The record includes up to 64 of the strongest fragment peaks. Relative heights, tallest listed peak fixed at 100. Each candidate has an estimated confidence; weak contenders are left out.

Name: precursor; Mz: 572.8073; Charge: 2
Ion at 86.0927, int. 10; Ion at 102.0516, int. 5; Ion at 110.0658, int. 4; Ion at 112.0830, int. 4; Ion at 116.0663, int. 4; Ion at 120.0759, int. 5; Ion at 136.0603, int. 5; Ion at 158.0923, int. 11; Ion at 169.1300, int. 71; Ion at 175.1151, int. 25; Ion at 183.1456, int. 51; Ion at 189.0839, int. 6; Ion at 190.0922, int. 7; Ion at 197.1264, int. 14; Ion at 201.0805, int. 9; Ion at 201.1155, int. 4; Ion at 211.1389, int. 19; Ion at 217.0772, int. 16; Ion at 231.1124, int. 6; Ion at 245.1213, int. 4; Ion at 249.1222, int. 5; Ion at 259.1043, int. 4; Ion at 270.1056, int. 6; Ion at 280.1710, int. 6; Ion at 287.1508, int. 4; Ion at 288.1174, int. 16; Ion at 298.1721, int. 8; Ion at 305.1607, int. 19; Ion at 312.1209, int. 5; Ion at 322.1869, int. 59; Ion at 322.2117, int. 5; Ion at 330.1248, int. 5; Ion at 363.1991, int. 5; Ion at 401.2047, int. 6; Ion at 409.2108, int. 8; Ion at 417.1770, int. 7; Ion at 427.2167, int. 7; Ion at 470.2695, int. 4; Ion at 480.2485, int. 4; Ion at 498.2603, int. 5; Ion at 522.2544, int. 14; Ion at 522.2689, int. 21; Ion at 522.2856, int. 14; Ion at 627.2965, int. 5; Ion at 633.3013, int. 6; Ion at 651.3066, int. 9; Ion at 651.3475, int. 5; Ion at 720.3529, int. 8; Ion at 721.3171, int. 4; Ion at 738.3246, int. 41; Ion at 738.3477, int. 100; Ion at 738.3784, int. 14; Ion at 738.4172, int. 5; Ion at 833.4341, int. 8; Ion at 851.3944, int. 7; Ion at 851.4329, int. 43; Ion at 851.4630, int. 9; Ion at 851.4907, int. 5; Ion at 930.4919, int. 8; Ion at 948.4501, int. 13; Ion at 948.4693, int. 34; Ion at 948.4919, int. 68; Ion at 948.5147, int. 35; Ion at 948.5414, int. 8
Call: PVPLSEAEFR
Match confidence: very high, 99%
Modifications: none | Molecular formula: C52H81N13O16 | Calculated monoisotopic mass: 1143.5924 Da | Precursor neutral mass: 1143.600 Da | Residues the ladder does not order: P1-V2, A7-E8, F9-R10
Peak annotations: {"158.0923": "y1-NH3", "197.1264": "b2", "270.1056": "int. SEA-H2O", "288.1174": "int. SEA", "305.1607": "y2-NH3", "322.1869": "y2", "401.2047": "int. LSEA", "427.2167": "int. PLSE", "522.2689": "y4", "627.2965": "int. PLSEAE", "633.3013": "y5-H2O", "651.3066": "y5", "721.3171": "y6-NH3", "738.3477": "y6", "851.4329": "y7", "948.4693": "y8"}

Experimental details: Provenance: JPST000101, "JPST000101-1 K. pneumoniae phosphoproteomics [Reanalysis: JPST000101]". The sample comes from Klebsiella pneumoniae. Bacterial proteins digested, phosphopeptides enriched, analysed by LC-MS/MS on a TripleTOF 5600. Sample conditions: extract: phosphopeptide enrichment. Proteolytic enzyme: trypsin. Spectra were acquired on TripleTOF 5600.